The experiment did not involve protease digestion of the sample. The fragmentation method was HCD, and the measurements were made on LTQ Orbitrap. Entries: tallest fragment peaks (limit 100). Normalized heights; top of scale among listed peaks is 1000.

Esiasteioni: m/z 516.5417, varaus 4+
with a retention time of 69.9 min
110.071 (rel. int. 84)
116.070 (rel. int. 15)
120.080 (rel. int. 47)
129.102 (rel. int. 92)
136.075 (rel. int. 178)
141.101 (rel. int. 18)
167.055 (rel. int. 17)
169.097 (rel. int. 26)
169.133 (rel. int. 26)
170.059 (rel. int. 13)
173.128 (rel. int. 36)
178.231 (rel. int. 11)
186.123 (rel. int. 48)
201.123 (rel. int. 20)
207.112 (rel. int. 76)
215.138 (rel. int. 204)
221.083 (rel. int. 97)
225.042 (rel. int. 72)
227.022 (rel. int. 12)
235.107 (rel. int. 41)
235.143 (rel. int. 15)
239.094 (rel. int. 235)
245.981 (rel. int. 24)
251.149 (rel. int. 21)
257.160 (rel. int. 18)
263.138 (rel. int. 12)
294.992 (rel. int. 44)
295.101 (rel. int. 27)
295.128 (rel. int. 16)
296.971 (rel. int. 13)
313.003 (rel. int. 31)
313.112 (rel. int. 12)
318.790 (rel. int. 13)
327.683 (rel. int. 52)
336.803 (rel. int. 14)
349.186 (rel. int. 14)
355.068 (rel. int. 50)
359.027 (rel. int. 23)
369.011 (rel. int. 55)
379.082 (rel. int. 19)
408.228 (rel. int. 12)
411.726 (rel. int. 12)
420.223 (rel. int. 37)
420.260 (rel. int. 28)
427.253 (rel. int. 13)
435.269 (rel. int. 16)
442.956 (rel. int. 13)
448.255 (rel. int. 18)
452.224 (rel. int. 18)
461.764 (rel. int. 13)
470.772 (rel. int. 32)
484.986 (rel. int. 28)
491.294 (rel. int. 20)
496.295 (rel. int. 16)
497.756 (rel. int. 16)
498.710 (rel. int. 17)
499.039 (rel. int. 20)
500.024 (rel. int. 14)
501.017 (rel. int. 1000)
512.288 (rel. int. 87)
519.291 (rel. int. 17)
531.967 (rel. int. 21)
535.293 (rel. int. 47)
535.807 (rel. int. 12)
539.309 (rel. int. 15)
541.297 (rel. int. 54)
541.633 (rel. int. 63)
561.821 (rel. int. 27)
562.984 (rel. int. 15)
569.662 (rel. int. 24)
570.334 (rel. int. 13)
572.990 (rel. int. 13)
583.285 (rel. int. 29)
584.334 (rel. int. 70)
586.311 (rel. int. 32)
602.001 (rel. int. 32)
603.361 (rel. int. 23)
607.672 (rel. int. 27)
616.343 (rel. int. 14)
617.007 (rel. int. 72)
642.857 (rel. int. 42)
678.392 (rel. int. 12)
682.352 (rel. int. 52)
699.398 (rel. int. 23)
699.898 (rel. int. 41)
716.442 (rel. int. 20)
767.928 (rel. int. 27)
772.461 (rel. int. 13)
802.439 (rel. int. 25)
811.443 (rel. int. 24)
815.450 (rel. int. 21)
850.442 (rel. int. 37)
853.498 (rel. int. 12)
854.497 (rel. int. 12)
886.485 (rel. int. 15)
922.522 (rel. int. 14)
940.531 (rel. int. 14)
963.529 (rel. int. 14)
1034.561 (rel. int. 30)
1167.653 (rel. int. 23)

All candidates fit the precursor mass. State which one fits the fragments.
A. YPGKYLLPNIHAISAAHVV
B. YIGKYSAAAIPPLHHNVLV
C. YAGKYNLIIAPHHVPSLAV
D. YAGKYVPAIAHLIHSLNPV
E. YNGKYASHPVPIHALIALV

YAGKYVPAIAHLIHSLNPV, listed as D.

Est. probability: 0.99
Marked peaks:
ion	m/z
Imm-H	110.071
Imm-Y	136.075
a2	207.112
y2	215.138
b2	235.107
internal AGK	257.160
internal GKY	349.186
b4	420.223
internal IAHL	435.269
internal GKYV	448.255
internal HSLN	452.224
b14(3+)	512.288
b15(3+)	541.297
b15(3+) 13C	541.633
b5	583.285
b11(2+)	586.311
internal PAIAHL	603.361
b17(3+)	617.007
b12(2+)	642.857
b6	682.352
b13(2+)	699.398
b14(2+)	767.928
b15-18(2+)	802.439
b15(2+)	811.443
b8	850.442
b9	963.529
b10	1034.561